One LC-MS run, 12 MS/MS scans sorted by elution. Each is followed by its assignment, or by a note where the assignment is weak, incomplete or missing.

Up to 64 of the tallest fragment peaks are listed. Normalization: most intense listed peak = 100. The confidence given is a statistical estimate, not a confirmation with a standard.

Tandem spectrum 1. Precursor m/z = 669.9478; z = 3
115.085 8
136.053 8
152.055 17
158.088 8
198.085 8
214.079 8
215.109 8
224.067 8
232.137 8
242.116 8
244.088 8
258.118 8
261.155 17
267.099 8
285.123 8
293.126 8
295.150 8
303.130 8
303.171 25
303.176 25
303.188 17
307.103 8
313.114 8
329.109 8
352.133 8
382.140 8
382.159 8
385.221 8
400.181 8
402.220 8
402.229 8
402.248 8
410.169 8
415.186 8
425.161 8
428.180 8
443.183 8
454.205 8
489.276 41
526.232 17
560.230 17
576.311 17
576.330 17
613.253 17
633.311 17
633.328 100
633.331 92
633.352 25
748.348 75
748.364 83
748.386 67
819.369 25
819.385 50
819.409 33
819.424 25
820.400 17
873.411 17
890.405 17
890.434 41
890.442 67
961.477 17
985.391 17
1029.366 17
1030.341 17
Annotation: 232.137 = y2+, 303.176 = y3+, 402.248 = y4+, 489.276 = y5+, 576.311 = y6+, 633.331 = y7+, 748.364 = y8+, 819.385 = y9+, 890.434 = y10+, 961.477 = y11+, 385.221 = y4-NH3+, 873.411 = y10-NH3+, 443.183 = b5-H3PO4+, 1029.366 = b11-H2O+, 1030.341 = b11-NH3+, 303.130 = internal NTS
Proposed sequence: TS(ph)GTNTSSSGSAAADGSSVAGR - very low; T(ph)SGTNTSSSGSAAADGSSVAGR - very low; TSGT(ph)NTSSSGSAAADGSSVAGR - very low; TSGTNTS(ph)SSGSAAADGSSVAGR - very low
The peaks do not settle the modification site.

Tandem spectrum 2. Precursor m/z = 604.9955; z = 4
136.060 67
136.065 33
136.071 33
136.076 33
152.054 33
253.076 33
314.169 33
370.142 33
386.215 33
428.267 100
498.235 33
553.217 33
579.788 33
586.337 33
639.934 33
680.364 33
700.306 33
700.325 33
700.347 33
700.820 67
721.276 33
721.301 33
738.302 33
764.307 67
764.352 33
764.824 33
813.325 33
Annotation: 428.267 = y3+, 680.364 = y5+, 498.235 = y8++, 813.325 = y14++, 721.276 = b7+, 700.306 = y12-H3PO4++, 136.076 = imm. Y
Proposed sequence: YADGQEGAGAGS(ph)DYGEEHDRPR - moderate; YADGQEGAGAGSDY(ph)GEEHDRPR - very low
The peaks do not settle the modification site.

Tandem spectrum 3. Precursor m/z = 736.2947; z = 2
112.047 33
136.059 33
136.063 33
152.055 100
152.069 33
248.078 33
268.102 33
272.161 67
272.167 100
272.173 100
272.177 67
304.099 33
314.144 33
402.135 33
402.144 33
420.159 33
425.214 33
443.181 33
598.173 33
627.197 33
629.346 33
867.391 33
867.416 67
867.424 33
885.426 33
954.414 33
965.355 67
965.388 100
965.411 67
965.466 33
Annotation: 272.173 = y2+, 965.388 = y9+, 420.159 = b5+, 867.416 = y9-H3PO4+, 402.144 = b5-H2O+
Proposed sequence: M(ox)GGSASPGGPMSS(ph)PR - low

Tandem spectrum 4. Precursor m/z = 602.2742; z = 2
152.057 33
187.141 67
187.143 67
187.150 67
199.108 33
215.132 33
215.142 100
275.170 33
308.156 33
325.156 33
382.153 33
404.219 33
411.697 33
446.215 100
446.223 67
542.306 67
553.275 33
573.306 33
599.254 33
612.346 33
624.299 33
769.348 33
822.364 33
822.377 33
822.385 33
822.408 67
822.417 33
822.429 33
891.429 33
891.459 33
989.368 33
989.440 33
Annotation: 275.170 = y3+, 404.219 = y4+, 624.299 = y6+, 822.408 = y8+, 411.697 = y8++, 215.142 = b2+, 891.429 = y9-H3PO4+, 446.215 = y9-H3PO4++, 187.143 = a2+, 553.275 = precursor-H3PO4++
Proposed sequence: TLS(ph)PTGYEAGK - very high

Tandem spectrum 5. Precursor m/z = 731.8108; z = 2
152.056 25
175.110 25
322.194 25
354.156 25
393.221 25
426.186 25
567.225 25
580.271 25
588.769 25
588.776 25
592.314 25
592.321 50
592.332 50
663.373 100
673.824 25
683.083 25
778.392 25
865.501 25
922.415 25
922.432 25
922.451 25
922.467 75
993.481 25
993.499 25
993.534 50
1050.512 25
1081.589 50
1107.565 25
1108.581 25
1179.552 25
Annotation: 393.221 = y3+, 592.321 = y6+, 778.392 = y8+, 922.432 = y10+, 993.481 = y11+, 1050.512 = y12+, 588.776 = y14-H3PO4++
Proposed sequence: STS(ph)GGAGSDAGAAAFR - low; S(ph)TSGGAGSDAGAAAFR - very low; ST(ph)SGGAGSDAGAAAFR - very low
The peaks do not settle the modification site.

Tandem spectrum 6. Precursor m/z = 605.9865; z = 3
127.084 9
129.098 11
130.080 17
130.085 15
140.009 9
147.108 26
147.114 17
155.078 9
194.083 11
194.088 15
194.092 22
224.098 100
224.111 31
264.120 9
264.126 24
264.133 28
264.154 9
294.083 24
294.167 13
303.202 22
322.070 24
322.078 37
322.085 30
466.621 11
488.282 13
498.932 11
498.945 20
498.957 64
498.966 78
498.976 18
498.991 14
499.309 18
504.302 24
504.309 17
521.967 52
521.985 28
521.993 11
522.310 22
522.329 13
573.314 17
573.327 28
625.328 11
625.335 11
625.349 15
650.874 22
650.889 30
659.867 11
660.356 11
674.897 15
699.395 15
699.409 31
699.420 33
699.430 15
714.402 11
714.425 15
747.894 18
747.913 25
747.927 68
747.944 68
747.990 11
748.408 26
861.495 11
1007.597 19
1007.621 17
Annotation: 147.114 = y1+, 303.202 = y3+, 714.425 = y8+, 1007.597 = y11+, 504.302 = y11++, 650.874 = y13++, 699.409 = y14++, 747.927 = y15++, 498.957 = y15+++, 322.078 = b3+, 130.085 = y1-NH3+, 294.083 = a3+, 573.327 = precursor-H3PO4+++
Proposed sequence: GPS(ph)PPHRPPVGPSAVGVK - high

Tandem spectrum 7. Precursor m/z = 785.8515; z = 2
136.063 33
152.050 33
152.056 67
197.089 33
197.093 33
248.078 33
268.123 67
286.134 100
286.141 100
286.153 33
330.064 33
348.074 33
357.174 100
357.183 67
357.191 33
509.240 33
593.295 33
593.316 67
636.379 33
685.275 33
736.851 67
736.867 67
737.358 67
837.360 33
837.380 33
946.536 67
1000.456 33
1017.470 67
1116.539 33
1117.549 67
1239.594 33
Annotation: 286.141 = b3+, 357.174 = b4+, 593.295 = b6+, 837.380 = b8+, 1000.456 = b9+, 1017.470 = y9-H3PO4+, 509.240 = y9-H3PO4++, 1116.539 = y10-H3PO4+, 197.093 = b2-H2O+, 736.851 = precursor-H3PO4++, 737.358 = precursor-H3PO4++ 13C
Proposed sequence: (ac)-ATAAVHEDYASVS(ph)K - moderate; (ac)-ATAAVHEDYAS(ph)VSK - very low
The peaks do not settle the modification site.

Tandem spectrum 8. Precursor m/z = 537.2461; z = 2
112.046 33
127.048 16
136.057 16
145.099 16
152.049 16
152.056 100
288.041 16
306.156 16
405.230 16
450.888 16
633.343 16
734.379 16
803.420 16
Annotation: 306.156 = y2+, 405.230 = y3+, 633.343 = y5+, 734.379 = y6+, 803.420 = y7-H3PO4+, 145.099 = a2+
Proposed sequence: TAS(ph)TDLVMR - moderate; T(ph)ASTDLVMR - very low; TAST(ph)DLVMR - very low
The peaks do not settle the modification site.

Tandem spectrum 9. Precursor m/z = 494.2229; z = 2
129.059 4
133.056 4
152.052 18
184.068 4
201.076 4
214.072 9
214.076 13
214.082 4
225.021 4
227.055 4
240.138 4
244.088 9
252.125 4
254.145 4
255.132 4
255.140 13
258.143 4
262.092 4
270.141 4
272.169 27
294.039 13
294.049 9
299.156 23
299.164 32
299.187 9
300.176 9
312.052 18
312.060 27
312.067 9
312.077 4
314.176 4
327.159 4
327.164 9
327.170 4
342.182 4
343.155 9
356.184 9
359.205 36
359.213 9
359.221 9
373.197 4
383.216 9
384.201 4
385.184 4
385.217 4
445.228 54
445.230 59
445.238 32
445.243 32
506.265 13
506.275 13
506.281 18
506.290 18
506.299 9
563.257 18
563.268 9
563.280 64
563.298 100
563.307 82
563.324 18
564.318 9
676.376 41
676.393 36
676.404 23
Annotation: 272.169 = y2+, 359.205 = y3+, 506.275 = y4+, 563.298 = y5+, 676.376 = y6+, 312.060 = b3+, 255.140 = y2-NH3+, 342.182 = y3-NH3+, 373.197 = y7-H2O++, 214.082 = b3-H3PO4+, 294.049 = b3-H2O+, 327.164 = b4-H3PO4+, 445.230 = precursor-H3PO4++
Proposed sequence: S(ph)GSLGFSPR - moderate; SGS(ph)LGFSPR - very low
The peaks do not settle the modification site.

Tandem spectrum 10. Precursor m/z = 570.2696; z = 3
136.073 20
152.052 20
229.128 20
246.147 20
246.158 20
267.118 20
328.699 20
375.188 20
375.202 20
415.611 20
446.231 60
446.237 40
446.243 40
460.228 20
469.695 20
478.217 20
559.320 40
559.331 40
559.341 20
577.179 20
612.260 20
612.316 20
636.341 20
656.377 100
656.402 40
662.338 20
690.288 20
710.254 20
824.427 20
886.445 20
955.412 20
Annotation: 246.158 = y2+, 375.202 = y3+, 446.237 = y4+, 559.320 = y5+, 656.377 = y6+, 886.445 = y8+, 710.254 = b8+, 469.695 = b10++, 229.128 = y2-NH3+, 955.412 = b11-H3PO4+, 478.217 = b11-H3PO4++
Proposed sequence: AGGGKGS(ph)DLDDPLAEAR - high

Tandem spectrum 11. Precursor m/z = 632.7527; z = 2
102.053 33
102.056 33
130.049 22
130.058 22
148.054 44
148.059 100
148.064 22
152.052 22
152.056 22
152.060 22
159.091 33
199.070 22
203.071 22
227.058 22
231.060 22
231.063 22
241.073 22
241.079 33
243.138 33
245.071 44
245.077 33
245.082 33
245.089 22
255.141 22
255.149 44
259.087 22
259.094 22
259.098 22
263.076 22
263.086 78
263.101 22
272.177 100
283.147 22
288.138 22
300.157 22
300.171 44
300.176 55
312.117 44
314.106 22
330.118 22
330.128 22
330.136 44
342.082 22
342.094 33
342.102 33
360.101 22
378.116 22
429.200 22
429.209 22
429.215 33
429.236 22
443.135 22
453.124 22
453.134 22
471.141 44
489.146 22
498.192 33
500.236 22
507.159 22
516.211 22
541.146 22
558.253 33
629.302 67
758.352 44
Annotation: 148.059 = y1+, 263.086 = y2+, 378.116 = y3+, 507.159 = y4+, 300.171 = b2+, 429.215 = b3+, 558.253 = b4+, 629.302 = b5+, 130.049 = y1-H2O+, 245.077 = y2-H2O+, 360.101 = y3-H2O+, 489.146 = y4-H2O+, 272.177 = a2+, 312.117 = internal EEA-H2O, 330.128 = internal EEA, 102.056 = imm. E, 159.091 = imm. W
Proposed sequence: WLEEAEEDDE - very high

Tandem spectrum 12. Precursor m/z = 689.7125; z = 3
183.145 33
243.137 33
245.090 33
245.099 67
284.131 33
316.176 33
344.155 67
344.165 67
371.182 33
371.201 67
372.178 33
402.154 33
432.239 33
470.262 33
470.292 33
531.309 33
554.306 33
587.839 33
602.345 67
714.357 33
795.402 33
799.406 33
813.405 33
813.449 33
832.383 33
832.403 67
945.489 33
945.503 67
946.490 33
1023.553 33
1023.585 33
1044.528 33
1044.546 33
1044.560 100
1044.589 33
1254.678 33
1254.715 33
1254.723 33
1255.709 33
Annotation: 432.239 = y4+, 531.309 = y5+, 602.345 = y6+, 832.403 = y8+, 945.489 = y9+, 1044.560 = y10+, 1254.678 = y12+, 243.137 = b2+, 470.262 = b4+, 714.357 = b6+, 813.405 = b7+, 1023.553 = b9+, 795.402 = b7-H2O+, 344.165 = internal VPM(ox), 946.490 = y9+ 13C
Proposed sequence: IEQVPM(ox)VPLVLDDAVEGVK - very high

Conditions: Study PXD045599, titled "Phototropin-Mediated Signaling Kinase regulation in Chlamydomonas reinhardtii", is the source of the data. The sample was obtained from Chlamydomonas reinhardtii. Proteolytic enzyme: trypsin. The instrument in this experiment was TripleTOF 5600.